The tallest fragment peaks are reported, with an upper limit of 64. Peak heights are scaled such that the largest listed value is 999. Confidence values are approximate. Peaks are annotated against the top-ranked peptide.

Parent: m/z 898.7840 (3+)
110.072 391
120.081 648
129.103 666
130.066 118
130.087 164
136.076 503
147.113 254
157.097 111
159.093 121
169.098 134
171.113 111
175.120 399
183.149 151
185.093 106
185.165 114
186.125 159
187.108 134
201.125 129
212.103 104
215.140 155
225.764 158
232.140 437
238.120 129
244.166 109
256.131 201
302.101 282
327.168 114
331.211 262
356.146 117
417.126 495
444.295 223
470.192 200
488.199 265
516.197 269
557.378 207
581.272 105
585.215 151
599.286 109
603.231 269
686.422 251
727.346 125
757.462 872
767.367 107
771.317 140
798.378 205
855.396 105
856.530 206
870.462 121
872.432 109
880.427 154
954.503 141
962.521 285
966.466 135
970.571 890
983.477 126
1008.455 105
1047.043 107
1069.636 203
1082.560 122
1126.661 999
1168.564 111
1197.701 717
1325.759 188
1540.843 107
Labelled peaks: 1126.661: y11; 970.571: y9; 757.462: y7; 1197.701: y12; 129.103: GV-CO internal; 417.126: b4; 232.140: y2; 175.120: y1; 962.521: y20++; 302.101: b3; 516.197: b5; 603.231: b6; 488.199: a5; 331.211: y3; 686.422: y6; 444.295: y4; 557.378: y5; 856.530: y8; 1069.636: y10; 256.131: SPA internal; 1325.759: y13; 585.215: b6-H2O; 771.317: b8; 169.098: PA internal; 187.108: VS internal; 238.120: SPA-H2O internal; 327.168: APSA internal; 157.097: GV internal; 171.113: VA internal; 1540.843: y15; 185.093: SP internal
Top candidate: DGEDVSPAPSAAGSQQAGVNVAELLVGR [very high]
Modifications: none; Chemical formula: C112H184N34O43; Calculated monoisotopic mass: 2693.3257 Da; Bonds covered: 19 of 27; Order not fixed by the main ion series: D1-E3, P7-A8, P9-G13, S14-Q15

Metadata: Digest: trypsin. The spectra were recorded with HCD fragmentation.